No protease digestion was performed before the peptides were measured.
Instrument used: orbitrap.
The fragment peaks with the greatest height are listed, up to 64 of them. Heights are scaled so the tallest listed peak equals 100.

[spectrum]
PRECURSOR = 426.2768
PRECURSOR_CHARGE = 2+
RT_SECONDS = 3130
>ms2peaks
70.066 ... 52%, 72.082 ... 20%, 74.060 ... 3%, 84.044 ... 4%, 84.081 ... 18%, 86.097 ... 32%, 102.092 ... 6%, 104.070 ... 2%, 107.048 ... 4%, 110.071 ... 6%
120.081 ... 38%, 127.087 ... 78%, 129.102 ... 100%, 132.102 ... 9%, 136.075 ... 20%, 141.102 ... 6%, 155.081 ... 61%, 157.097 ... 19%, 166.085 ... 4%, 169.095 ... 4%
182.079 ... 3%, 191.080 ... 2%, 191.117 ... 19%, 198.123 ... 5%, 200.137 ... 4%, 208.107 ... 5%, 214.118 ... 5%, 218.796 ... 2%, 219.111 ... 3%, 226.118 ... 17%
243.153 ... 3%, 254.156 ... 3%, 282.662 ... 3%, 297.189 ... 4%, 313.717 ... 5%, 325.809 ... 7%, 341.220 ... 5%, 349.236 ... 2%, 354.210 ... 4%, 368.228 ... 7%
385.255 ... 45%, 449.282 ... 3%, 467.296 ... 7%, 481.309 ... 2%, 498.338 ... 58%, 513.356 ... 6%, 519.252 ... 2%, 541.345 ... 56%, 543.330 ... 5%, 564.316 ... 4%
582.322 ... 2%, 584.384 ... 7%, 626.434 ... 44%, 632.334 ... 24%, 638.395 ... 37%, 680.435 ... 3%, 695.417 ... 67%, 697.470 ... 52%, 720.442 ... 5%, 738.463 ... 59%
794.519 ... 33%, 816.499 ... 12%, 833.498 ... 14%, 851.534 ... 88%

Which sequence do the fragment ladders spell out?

Precursor (2+) at m/z 426.2768: neutral mass 850.539 Da.

Stepping through the y ions from the C-terminus, beginning from water plus a proton (19.018):
y1 132.102: +113.084 = L/I
y3 385.255: +253.153 = perhaps P + R (order unknown)
y4 498.338: +113.083 = L/I
y5 626.434: +128.096 = K
y6 697.470: +71.036 = A
y7 794.519: +97.049 = P
Delta (MH+ - last y): 57.03 = G

The b ladder begins at 1.007 (a proton) and is read from the N-terminus:
b2 155.081: +154.074 = perhaps G + P (order unknown)
b3 226.118: +71.037 = A
b4 354.210: +128.092 = K
b5 467.296: +113.086 = L/I
b7 720.442: +253.146 = perhaps P + R (order unknown)
The gap from the last b ion to the whole peptide (MH+, less water) is 113.09, which corresponds to L/I

Combined: GPAKL[253.146]L. These steps give only the mass of each gap. L is written for L/I.

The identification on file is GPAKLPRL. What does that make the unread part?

PR accounts for the 253.146 gap (calc. 253.154).
Calculated mass 850.539 Da; observed 850.539 Da.

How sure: 99%
Assignments:
132.102  y1
385.255  y3
498.338  y4
626.434  y5
313.717  y5++
697.470  y6
349.236  y6++
794.519  y7
155.081  b2
226.118  b3
354.210  b4
467.296  b5
720.442  b7
368.228  y3-NH3
481.309  y4-NH3
208.107  b3-H2O
169.095  b4-NH3++
449.282  b5-H2O
127.087  a2
198.123  a3
200.137  internal-AK
297.189  internal-PAK
70.066  Imm-P
84.081  Imm-K-NH3
86.097  Imm-L/I